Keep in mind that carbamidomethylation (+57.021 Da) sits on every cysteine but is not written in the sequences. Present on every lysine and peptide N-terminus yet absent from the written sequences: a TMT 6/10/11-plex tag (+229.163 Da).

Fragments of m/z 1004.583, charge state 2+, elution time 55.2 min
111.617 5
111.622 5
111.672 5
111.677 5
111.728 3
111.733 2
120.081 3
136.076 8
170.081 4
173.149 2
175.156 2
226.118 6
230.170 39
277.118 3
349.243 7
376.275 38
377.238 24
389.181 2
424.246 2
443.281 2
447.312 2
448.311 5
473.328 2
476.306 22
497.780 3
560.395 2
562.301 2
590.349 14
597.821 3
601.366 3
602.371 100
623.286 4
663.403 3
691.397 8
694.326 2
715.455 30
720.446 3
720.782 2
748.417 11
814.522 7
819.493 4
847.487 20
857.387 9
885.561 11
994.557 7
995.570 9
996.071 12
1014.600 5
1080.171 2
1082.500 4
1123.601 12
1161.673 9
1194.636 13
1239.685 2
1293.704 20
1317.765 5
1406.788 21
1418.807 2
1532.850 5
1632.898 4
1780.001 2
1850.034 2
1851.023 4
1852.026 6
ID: FVNTGVFEAVLPEK (confident, 99%)
Modifications: only the fixed ones
Molecular formula: C89[13C]8H152N18[15N]2O25
Bonds covered: 12 of 13
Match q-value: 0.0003
Residues whose order the peaks leave open: P12-E13
Marked peaks: y3 = 602.371 | whole tag = 230.170 | y1 = 376.275 | y4 = 715.455 | b1 = 377.238 | b2 = 476.306 | b11 = 1406.788 | b10 = 1293.704 | b6 = 847.487 | b3 = 590.349 | b9 = 1194.636 | parent-NH3^2 = 996.071 | b8 = 1123.601 | y6 = 885.561 | b5 = 748.417 | y8 = 1161.673 | parent-H2O^2 = 995.570 | b4 = 691.397 | y5 = 814.522 | b7 = 994.557 | a1 = 349.243 | y10 = 1317.765 | a2 = 448.311 | y7 = 1014.600 | y12 = 1532.850 | a6 = 819.493 | int(FE) = 277.118 | a4 = 663.403 | F immonium = 120.081 | y11 = 1418.807

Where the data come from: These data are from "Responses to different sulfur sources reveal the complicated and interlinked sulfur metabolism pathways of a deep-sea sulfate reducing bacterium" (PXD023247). The sample analysed here came from Oceanidesulfovibrio marinus. Sample details: run type: fraction series; strain: CS1; material: cells. Proteolysis was carried out with trypsin. Instrument: Q Exactive Plus, HCD.